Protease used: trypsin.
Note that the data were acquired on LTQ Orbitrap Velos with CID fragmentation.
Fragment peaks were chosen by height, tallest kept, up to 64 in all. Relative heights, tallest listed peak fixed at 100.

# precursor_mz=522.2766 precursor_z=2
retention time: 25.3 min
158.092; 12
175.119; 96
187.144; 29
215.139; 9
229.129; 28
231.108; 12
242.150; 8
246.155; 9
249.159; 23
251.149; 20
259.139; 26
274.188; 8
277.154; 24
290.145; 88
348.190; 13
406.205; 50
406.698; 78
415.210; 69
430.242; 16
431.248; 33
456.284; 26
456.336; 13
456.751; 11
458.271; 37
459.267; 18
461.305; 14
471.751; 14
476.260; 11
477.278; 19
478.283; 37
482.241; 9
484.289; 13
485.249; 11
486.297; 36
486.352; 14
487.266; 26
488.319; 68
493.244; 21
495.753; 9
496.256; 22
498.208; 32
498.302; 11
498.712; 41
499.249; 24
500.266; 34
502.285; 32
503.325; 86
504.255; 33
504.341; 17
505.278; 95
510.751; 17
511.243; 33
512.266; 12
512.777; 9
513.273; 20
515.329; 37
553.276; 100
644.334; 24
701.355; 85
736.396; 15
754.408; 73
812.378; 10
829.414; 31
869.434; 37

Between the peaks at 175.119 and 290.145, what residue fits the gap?
gap=115.026; residue=aspartate (D); residue mass=115.027

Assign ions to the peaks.
m/z 175.119: y(1)
m/z 290.145: y(2)
m/z 644.334: y(5)
m/z 701.355: y(6)
m/z 829.414: y(7)
m/z 415.210: y(7)²⁺
m/z 471.751: y(8)²⁺
m/z 215.139: b(2)
m/z 754.408: b(7)
m/z 869.434: b(8)
m/z 158.092: y(1)-NH3
m/z 406.205: y(7)-H2O²⁺
m/z 406.698: y(7)-NH3²⁺
m/z 736.396: b(7)-H2O
m/z 187.144: a(2)
m/z 513.273: precursor-H2O²⁺

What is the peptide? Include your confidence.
{"TLQGPKEDR": "very strong"}

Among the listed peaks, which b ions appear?
b2, b7 and b8.